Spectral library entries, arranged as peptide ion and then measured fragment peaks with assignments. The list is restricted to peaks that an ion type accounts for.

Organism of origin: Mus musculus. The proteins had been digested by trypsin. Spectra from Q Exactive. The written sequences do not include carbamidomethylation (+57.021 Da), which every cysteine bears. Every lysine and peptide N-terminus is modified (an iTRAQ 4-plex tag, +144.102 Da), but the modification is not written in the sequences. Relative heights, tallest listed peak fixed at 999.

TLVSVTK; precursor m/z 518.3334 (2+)
145.108[243] <intact tag>
159.113[28] <internal VS-CO>
185.165[23] <internal LV-CO>
187.108[47] <internal VS>
213.160[26] <internal LV>
218.161[334] <a1>
246.156[459] <b1>
282.181[31] <internal LVS-H2O>
288.156[21] <internal SVT>
291.215[548] <y1>
300.191[24] <internal LVS>
331.246[69] <a2>
341.229[44] <b2-H2O>
359.241[471] <b2>
374.252[53] <y2-H2O>
392.262[902] <y2>
430.314[152] <a3>
458.309[280] <b3>
473.321[20] <y3-H2O>
491.331[307] <y3>
509.330[82] <p-H2O++>
527.330[177] <b4-H2O>
545.341[107] <b4>
560.352[66] <y4-H2O>
578.363[999] <y4>
626.399[64] <b5-H2O>
644.409[21] <b5>
659.421[40] <y5-H2O>
677.432[459] <y5>
772.507[26] <y6-H2O>
790.515[332] <y6>
ID confidence: 0.99

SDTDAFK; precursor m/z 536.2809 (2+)
120.081[42] <imm F>
145.108[300] <intact tag>
204.145[79] <a1>
217.082[47] <internal DT>
232.141[124] <b1>
288.119[31] <internal TDA>
291.215[999] <y1>
332.109[33] <internal DTD>
347.169[284] <b2>
420.225[28] <a3>
430.207[64] <b3-H2O>
438.284[431] <y2>
448.217[57] <b3>
509.321[649] <y3>
527.276[61] <p-H2O++>
545.234[63] <b4-H2O>
563.244[547] <b4>
624.349[136] <y4>
634.281[218] <b5>
725.397[230] <y5>
753.354[36] <a6>
781.348[40] <b6>
840.424[118] <y6>
ID confidence: 0.99

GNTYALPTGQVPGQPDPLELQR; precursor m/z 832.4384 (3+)
101.071[90] <imm Q>
136.076[319] <imm Y>
145.109[336] <intact tag>
158.092[66] <y1-NH3>
175.119[416] <y1>
186.087[76] <internal GQ>
199.108[104] <internal PT>
202.130[212] <b1>
213.087[70] <internal PD>
273.156[91] <y4++>
283.140[181] <internal PGQ>
287.135[66] <internal TGQ>
340.187[77] <internal PLE>
384.189[203] <internal PTGQ>
399.212[65] <b3-H2O>
416.261[136] <y3>
417.220[62] <b3>
545.307[61] <y4>
552.291[129] <a4>
562.273[81] <b4-H2O>
580.285[272] <b4>
633.316[68] <b5-H2O>
651.321[762] <b5>
755.440[999] <y6>
764.406[418] <b6>
967.521[240] <y8>
1249.654[280] <y11>
ID confidence: 0.99

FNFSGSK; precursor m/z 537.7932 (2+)
120.081[162] <imm F>
145.108[712] <intact tag>
264.182[118] <a1>
291.215[999] <y1>
292.177[243] <b1>
378.247[243] <y2>
406.220[217] <b2>
435.268[391] <y3>
522.302[636] <y4>
525.296[210] <a3>
553.287[117] <b3>
651.360[154] <y5-H2O>
669.369[451] <y5>
766.385[131] <y6-NH3>
783.412[514] <y6>
ID confidence: 0.99